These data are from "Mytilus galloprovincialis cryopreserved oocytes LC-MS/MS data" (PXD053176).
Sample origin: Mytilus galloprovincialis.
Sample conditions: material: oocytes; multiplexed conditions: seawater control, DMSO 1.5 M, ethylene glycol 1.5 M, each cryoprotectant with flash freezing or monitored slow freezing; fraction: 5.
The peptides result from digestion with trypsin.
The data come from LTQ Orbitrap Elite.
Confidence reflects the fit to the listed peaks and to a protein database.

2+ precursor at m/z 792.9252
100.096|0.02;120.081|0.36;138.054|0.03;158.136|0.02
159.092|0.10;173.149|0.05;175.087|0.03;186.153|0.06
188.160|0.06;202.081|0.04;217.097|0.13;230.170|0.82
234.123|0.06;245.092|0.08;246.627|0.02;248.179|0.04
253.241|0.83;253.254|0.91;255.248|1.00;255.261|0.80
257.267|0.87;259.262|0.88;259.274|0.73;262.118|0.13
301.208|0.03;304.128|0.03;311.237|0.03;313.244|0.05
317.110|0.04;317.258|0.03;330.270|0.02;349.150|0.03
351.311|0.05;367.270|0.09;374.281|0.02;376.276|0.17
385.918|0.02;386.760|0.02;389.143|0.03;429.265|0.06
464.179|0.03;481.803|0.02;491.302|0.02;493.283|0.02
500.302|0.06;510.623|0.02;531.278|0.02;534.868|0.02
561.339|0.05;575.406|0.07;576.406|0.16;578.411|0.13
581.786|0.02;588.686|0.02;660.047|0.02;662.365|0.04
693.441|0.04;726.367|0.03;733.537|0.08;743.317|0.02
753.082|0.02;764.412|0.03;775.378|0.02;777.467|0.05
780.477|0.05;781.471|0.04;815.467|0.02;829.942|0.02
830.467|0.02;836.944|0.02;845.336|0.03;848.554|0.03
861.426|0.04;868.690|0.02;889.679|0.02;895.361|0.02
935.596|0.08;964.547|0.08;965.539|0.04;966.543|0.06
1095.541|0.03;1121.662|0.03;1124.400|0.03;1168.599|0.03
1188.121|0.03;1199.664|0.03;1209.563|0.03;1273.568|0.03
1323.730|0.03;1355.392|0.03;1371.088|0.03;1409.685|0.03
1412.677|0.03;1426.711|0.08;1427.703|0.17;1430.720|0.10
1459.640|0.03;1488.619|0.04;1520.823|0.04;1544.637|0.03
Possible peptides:
1. FNSDWSDK(+229.16)K(+229.16) (fairly high, 90%)
Modified residues: a TMT 6/10/11-plex tag on K8 and a TMT 6/10/11-plex tag on K9; Calculated mass: 1583.8350 Da; Matched intensity: 19%; Cleavages seen: 7 of 8; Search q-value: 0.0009; Order taken from the database: F1-N2
Peak labels:
376.276 → y1
733.537 → y2
848.554 → y3
935.596 → y4
1121.662 → y5
561.339 → y5++
1323.730 → y7
662.365 → y7++
262.118 → b2
349.150 → b3
464.179 → b4
1209.563 → b8
245.092 → b2-NH3
234.123 → a2
120.081 → F immonium
159.092 → W immonium
230.170 → tag ion